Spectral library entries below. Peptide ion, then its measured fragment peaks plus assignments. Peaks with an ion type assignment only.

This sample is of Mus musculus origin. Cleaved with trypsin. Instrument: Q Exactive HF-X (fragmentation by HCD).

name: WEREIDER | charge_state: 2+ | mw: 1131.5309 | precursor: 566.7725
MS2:
1) 84.045 / 211 <Imm-E-H2O>
2) 86.097 / 703 <Imm-L/I>
3) 159.092 / 599 <Imm-W>
4) 175.119 / 2434 <y1>
5) 286.151 / 258 <y2-H2O>
6) 287.134 / 253 <y2-NH3>
7) 304.162 / 9999 <y2>
8) 316.126 / 136 <b2>
9) 409.212 / 549 <y6++>
10) 472.231 / 222 <b3>
11) 601.273 / 141 <b4>
12) 661.316 / 229 <y5>
13) 686.358 / 102 <a5>
14) 714.355 / 135 <b5>
15) 800.392 / 199 <y6-NH3>
16) 812.358 / 132 <b6-NH3>
17) 829.384 / 5258 <b6>
18) 929.434 / 168 <y7-NH3>
19) 958.425 / 317 <b7>
Probability correct: 98%

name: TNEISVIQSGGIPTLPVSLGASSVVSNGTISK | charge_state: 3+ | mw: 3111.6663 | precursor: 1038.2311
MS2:
1) 216.098 / 1439 <b2>
2) 234.144 / 2959 <y2>
3) 244.092 / 605 <int. NE>
4) 266.150 / 2431 <int. PVS-H2O>
5) 284.161 / 1971 <int. PVS>
6) 294.181 / 2115 <int. IPT-H2O>
7) 312.191 / 1102 <int. IPT>
8) 345.140 / 3501 <b3>
9) 347.228 / 1237 <y3>
10) 357.176 / 577 <int. NEI>
11) 397.244 / 647 <int. LPVS>
12) 441.199 / 486 <b4-NH3>
13) 448.277 / 629 <y4>
14) 454.263 / 688 <int. PVSLG>
15) 458.223 / 1741 <b4>
16) 505.297 / 1516 <y5>
17) 508.312 / 1344 <int. PTLPV>
18) 527.240 / 812 <b5-H2O>
19) 619.340 / 2248 <y6>
20) 626.313 / 3288 <b6-H2O>
21) 644.324 / 2199 <b6>
22) 706.372 / 5790 <y7>
23) 739.398 / 1177 <b7-H2O>
24) 740.388 / 1202 <b7-NH3>
25) 757.407 / 1769 <b7>
26) 801.937 / 2186 <y17++>
27) 805.440 / 7157 <y8>
28) 885.464 / 1152 <b8>
29) 904.508 / 3134 <y9>
30) 957.530 / 2646 <y20++>
31) 991.539 / 4199 <y10>
32) 1068.535 / 1123 <b11-H2O>
33) 1078.572 / 5864 <y11>
34) 1086.542 / 2302 <b11>
35) 1149.610 / 3103 <y12>
36) 1171.625 / 1144 <a12>
37) 1181.615 / 1626 <b12-H2O>
38) 1182.609 / 1784 <b12-NH3>
39) 1199.624 / 4321 <b12>
40) 1206.631 / 9999 <y13>
41) 1319.717 / 1787 <y14>
42) 1379.716 / 438 <b14-H2O>
43) 1397.726 / 665 <b14>
44) 1406.746 / 3261 <y15>
45) 1492.799 / 854 <b15-H2O>
46) 1505.815 / 563 <y16>
47) 1510.811 / 1267 <b15>
48) 1584.847 / 550 <y17-H2O>
49) 1585.852 / 731 <y17-NH3>
50) 1602.868 / 6279 <y17>
51) 1715.961 / 221 <y18>
52) 1716.962 / 254 <y18 M+1>
53) 1896.026 / 227 <y20-H2O>
54) 1914.064 / 1433 <y20>
Probability correct: 99%